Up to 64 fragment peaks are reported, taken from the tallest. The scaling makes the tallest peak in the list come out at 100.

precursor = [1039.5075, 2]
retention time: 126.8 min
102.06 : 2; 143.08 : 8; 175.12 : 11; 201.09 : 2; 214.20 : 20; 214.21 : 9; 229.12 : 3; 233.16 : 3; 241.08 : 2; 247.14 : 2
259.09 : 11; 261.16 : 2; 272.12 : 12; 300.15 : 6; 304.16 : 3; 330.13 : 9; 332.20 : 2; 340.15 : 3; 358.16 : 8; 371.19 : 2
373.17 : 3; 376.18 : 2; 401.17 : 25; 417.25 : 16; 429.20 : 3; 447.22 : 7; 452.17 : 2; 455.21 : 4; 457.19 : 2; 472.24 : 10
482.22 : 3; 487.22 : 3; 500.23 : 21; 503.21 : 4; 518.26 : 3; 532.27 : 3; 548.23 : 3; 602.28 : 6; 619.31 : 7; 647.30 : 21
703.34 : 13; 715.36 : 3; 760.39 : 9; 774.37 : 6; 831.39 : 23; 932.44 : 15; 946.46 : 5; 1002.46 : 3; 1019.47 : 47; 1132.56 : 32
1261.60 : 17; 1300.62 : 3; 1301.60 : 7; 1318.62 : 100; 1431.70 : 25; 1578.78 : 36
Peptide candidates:
- AAEEVFIGEISTGAGNDLER (firm)
Calculated monoisotopic mass: 2076.9964 Da
Mass error: +2.0 ppm
Matched intensity: 89%
Residues the ladder does not order: G15-N16
Marked peaks: 175.12 y1 | 304.16 y2 | 417.25 y3 | 532.27 y4 | 703.34 y6 | 774.37 y7 | 831.39 y8 | 932.44 y9 | 1019.47 y10 | 1132.56 y11 | 1261.60 y12 | 1318.62 y13 | 1431.70 y14 | 1578.78 y15 | 143.08 b2 | 272.12 b3 | 401.17 b4 | 500.23 b5 | 647.30 b6 | 760.39 b7 | 946.46 b9 | 1300.62 y13-H2O | 1301.60 y13-NH3 | 482.22 b5-H2O | 373.17 a4 | 472.24 a5 | 619.31 a6 | 201.09 int(AE) | 229.12 int(EV) | 233.16 int(FI-CO) | 241.08 int(EE-H2O) | 247.14 int(VF) | 259.09 int(EE) | 261.16 int(FI) | 300.15 int(IGE) | 330.13 int(AEE) | 340.15 int(EEV-H2O) | 358.16 int(EEV) | 376.18 int(EVF) | 429.20 int(AEEV) | 447.22 int(FIGE) | 102.06 immonium E

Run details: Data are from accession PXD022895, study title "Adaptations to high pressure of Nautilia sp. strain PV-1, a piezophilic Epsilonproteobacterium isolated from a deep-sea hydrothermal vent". The sample was prepared from Nautilia sp. PV-1. The study examines how hydrostatic pressure affects protein expression in a piezophilic, thermophilic, chemolithoautotrophic deep-sea vent bacterium. Cells were grown in a high-pressure continuous culture at high pressure (20 MPa) and low pressure, and in low-pressure batch culture, and compared by label-free spectral-counting proteomics with two biological and two technical replicates. Sample details: strain: PV-1; material: cells; genome: NZ_CP026530. The protease here was trypsin. Spectra from Q Exactive HF.